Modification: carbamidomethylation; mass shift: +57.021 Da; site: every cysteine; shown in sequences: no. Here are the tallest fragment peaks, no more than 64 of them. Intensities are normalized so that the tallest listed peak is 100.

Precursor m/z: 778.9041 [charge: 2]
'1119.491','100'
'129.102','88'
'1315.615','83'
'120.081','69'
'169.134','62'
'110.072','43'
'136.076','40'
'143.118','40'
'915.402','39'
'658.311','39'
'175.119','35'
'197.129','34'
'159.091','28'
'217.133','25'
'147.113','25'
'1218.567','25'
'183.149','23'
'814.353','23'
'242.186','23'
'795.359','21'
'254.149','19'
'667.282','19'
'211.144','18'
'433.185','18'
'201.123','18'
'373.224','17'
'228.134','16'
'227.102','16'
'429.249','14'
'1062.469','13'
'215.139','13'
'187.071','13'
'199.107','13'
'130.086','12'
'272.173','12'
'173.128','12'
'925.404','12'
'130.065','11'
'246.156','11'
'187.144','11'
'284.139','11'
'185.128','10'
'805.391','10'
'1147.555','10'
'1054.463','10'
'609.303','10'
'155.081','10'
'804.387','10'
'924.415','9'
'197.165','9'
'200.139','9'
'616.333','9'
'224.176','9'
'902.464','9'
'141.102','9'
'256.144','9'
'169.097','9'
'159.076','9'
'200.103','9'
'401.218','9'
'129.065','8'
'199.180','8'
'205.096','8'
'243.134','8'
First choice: no reliable match

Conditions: Material from Mus musculus was analysed. Sample conditions: genotype: wild type. Protease used: trypsin. The measurements used Q Exactive Plus as the mass spectrometer and HCD for fragmentation.